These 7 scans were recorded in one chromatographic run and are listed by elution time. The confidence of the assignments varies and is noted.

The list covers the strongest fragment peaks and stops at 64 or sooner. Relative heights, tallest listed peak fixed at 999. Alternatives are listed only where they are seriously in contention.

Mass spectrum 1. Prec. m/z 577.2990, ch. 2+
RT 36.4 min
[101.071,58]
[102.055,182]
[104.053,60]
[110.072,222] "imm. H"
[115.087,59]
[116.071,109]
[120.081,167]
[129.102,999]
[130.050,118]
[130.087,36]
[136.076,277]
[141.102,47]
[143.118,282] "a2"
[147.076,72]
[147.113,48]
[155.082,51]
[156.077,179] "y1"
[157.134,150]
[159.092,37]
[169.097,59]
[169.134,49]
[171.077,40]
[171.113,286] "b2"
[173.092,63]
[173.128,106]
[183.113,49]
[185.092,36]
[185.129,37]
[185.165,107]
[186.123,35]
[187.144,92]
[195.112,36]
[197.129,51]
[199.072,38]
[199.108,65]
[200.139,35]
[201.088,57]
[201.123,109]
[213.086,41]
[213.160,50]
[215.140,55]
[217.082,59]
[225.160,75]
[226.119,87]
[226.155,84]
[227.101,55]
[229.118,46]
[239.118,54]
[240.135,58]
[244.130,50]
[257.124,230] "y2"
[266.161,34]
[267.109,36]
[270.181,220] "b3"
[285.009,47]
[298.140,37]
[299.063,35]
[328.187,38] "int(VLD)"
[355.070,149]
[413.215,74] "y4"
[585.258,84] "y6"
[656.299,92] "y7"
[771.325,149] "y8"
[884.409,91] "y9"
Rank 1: GIVLDAGDGVTH
ID confidence: almost certain, 99%
Could also be: none in contention
Intensity explained: 30%
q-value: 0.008
Source protein: Skeletal muscle alpha-actin (Q6TKP3)
Position in protein: 152-163

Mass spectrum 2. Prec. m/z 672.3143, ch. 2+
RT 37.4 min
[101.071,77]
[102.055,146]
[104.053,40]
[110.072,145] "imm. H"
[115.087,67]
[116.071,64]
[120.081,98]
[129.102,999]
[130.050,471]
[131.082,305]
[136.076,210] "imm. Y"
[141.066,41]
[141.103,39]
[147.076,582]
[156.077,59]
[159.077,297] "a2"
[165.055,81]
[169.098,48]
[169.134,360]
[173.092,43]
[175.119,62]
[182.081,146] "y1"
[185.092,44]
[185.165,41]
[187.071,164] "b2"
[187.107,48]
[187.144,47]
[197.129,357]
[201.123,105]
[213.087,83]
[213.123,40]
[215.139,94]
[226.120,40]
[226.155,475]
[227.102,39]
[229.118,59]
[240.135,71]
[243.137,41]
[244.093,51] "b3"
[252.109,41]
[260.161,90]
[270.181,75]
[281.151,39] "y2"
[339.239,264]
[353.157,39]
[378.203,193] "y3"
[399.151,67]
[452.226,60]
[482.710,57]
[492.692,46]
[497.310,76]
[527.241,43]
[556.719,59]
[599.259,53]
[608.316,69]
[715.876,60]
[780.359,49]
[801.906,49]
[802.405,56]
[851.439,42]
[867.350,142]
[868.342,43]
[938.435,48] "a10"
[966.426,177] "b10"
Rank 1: DAGDGVTHNVPVY
ID confidence: highly likely, 85%
Could also be: none in contention
Intensity explained: 18%
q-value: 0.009
Source protein: Skeletal muscle alpha-actin (Q6TKP3)
Position in protein: 156-168

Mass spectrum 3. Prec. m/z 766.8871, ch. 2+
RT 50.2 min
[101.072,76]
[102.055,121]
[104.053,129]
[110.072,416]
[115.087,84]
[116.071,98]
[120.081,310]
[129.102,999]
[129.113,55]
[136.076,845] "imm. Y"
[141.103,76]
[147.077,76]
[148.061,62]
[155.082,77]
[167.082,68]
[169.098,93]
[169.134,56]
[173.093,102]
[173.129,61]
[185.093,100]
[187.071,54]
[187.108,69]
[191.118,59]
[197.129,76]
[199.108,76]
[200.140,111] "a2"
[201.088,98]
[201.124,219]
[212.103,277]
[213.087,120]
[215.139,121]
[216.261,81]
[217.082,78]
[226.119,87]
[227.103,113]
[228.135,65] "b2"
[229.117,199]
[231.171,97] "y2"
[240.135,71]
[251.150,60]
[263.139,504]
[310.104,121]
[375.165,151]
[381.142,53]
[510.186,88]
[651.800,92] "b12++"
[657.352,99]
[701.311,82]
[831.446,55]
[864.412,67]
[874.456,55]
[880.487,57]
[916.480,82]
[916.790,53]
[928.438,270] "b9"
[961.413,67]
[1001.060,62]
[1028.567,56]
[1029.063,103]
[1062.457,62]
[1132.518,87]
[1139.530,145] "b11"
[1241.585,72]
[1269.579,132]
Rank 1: NLKGGDDLDPNYVL
ID confidence: about even, 45%
Could also be: none in contention

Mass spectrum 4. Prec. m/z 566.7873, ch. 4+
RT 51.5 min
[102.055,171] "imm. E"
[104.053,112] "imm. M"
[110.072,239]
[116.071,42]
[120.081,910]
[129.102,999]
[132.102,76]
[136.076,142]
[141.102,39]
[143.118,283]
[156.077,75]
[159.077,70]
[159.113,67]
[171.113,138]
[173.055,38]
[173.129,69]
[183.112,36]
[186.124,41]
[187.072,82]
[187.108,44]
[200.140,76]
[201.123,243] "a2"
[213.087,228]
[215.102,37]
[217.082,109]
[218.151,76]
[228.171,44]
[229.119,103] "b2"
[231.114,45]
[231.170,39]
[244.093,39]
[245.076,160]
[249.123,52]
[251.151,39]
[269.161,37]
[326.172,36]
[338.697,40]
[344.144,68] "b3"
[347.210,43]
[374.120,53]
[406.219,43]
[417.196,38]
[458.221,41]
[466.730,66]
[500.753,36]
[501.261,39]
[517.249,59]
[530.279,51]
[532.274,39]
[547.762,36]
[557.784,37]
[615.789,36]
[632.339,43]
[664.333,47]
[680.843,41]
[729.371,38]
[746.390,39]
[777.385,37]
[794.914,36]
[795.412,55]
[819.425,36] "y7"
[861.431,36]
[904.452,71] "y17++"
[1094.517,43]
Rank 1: IDDLSSNMEAVAKAKGNLEKM
ID confidence: about even, 50%
Could also be: none in contention

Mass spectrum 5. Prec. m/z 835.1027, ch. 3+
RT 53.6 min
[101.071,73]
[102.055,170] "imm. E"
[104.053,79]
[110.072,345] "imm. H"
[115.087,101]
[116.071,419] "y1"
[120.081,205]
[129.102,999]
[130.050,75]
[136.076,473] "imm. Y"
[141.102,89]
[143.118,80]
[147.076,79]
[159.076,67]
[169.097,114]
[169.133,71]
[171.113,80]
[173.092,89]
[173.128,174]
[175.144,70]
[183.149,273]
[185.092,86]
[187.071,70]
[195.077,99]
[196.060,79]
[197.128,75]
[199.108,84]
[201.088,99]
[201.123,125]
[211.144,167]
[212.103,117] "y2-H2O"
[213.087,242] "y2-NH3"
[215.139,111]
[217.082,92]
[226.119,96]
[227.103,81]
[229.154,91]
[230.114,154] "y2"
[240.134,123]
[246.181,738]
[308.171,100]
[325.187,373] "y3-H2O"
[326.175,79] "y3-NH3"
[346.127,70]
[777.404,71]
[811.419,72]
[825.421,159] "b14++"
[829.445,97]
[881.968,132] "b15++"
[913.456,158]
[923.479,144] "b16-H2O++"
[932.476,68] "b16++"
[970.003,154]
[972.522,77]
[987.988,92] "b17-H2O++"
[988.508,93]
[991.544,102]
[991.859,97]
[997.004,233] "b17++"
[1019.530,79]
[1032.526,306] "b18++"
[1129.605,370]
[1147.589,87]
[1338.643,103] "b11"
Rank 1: YNELRVAPEEHPTLLTEAPLNP
ID confidence: highly likely, 90%
Could also be: none in contention
Intensity explained: 35%
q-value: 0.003
Source protein: Skeletal muscle alpha-actin (Q6TKP3)
Position in protein: 93-114

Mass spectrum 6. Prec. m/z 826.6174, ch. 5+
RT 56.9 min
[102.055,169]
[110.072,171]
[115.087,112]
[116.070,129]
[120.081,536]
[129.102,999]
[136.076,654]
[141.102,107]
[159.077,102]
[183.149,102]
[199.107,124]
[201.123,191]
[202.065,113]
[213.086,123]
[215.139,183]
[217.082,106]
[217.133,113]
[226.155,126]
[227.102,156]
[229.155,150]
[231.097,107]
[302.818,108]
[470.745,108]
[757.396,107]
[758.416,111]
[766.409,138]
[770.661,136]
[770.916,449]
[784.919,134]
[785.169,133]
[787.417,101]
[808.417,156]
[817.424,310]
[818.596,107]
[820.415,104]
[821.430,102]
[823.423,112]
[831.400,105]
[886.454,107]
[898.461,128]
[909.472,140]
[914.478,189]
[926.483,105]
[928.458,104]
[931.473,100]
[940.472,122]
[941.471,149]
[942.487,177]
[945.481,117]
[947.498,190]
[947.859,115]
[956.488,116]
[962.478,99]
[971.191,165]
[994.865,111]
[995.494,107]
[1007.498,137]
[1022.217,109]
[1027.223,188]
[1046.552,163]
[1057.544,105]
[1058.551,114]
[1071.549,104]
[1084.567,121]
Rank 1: no reliable match

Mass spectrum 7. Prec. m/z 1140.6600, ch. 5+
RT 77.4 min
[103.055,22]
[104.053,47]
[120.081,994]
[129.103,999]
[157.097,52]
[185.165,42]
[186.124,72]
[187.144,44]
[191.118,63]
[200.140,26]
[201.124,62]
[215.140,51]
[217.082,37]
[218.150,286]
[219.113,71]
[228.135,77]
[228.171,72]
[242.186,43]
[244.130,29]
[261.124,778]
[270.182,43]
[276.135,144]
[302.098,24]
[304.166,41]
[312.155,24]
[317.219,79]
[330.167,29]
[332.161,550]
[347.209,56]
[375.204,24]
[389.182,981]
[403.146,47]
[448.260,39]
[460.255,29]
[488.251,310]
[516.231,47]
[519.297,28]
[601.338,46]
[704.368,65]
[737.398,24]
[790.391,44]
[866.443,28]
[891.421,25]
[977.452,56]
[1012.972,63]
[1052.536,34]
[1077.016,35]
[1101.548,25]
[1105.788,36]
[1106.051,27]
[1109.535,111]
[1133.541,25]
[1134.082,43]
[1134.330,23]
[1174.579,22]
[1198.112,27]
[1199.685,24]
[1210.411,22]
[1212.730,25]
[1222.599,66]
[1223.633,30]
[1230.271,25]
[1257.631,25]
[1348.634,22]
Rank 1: no reliable match

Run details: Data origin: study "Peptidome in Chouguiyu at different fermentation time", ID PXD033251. The material is from Siniperca chuatsi. The sample: material: fermented fish (Chouguiyu); treatment: spontaneous fermentation; time: 8 days fermentation; extract: peptide extract (0.01 M HCl, ethanol deproteinised). Peptides analyzed as is, no protease digest. The fragmentation method was HCD, and the measurements were made on Q Exactive HF.